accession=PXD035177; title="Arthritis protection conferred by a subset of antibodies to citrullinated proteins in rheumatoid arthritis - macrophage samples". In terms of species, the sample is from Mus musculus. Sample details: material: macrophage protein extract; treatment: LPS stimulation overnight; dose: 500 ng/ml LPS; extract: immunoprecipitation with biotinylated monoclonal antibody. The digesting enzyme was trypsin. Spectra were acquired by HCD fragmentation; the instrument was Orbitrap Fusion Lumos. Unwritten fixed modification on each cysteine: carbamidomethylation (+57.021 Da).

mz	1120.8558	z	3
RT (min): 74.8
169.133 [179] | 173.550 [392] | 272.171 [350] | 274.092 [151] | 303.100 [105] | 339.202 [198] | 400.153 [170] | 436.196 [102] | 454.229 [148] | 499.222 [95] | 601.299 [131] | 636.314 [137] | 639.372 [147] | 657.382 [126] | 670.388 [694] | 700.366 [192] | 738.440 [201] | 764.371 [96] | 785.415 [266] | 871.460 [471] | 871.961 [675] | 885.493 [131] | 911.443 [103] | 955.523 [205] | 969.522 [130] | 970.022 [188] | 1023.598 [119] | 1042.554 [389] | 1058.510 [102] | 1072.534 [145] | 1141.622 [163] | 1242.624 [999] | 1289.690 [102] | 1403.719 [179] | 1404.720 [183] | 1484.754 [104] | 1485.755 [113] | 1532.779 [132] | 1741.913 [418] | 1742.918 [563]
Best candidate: VYSLLFADQLSYEVGCQAEEFFQSLCTR (confidence 0.60)
Ions assigned: y5 at 636.314, y7 at 911.443, y3 at 436.196, y8 at 1058.510, y6 at 764.371